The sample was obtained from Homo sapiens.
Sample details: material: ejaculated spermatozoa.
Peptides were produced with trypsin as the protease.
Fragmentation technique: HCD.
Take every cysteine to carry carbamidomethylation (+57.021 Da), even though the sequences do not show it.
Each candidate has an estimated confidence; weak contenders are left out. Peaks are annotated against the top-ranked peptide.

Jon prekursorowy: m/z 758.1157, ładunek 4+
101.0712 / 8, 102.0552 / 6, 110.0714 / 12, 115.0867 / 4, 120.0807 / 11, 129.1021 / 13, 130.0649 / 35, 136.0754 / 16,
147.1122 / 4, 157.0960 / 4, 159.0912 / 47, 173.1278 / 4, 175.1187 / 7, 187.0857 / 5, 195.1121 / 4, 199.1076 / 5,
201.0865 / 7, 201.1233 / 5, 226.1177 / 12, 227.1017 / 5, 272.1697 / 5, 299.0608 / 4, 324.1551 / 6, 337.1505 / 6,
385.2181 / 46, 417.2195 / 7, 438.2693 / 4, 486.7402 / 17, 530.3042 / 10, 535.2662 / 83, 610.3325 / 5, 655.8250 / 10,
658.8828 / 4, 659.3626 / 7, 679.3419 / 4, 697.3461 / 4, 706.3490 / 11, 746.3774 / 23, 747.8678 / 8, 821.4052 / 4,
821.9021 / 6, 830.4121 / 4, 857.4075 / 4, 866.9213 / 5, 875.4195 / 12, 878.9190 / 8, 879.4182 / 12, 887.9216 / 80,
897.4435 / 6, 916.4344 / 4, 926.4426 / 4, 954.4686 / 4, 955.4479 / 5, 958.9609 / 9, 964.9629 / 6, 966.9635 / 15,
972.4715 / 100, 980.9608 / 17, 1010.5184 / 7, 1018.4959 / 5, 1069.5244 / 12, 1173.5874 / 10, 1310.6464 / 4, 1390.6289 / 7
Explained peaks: 175.1187 [y_1 +R] | 417.2195 [y_3 +QN] | 530.3042 [y_4 +I] | 746.3774 [y_6 +SE] | 875.4195 [y_7 +E] | 972.4715 [y_8 +P] | 486.7402 [y_8^2] | 1069.5244 [y_9 +P] | 535.2662 [y_9^2] | 385.2181 [b_3 +RID] | 610.3325 [b_5 +PQ] | 897.4435 [b_8 +TGE] | 1010.5184 [b_9 +I] | 1173.5874 [b_10 +Y] | 1310.6464 [b_11 +H] | 655.8250 [b_11^2] | 706.3490 [b_12^2 +T] | 830.4121 [b_14^2 +TF] | 887.9216 [b_15^2 +D] | 980.9608 [b_16^2 +W] | 857.4075 [y_7-H2O] | 954.4686 [y_8-H2O] | 955.4479 [y_8-NH3] | 697.3461 [b_12-H2O^2] | 747.8678 [b_13-H2O^2] | 821.4052 [b_14-H2O^2] | 821.9021 [b_14-NH3^2] | 878.9190 [b_15-H2O^2] | 195.1121 [internal PP] | 199.1076 [internal PE-CO] | 226.1177 [internal PQ] | 227.1017 [internal PE] | 324.1551 [internal PPE] | 101.0712 [Imm-Q] | 102.0552 [Imm-E] | 110.0714 [Imm-H] | 120.0807 [Imm-F] | 136.0754 [Imm-Y] | 159.0912 [Imm-W] | 879.4182 [b_15-H2O^2 13C]
What it could be:
- RIDPQTGEIYHTTFDWPPESEIQNR	99%
Modified residues: none | Calculated monoisotopic mass: 3028.4315 Da | Mass error: +0.7 ppm | Explained intensity: 80% | Bonds covered: 16 of 24 | Protein match: Adenylate kinase 8 (AK8, Q96MA6) | Location: 179-203 | Measured neutral mass: 3028.434 Da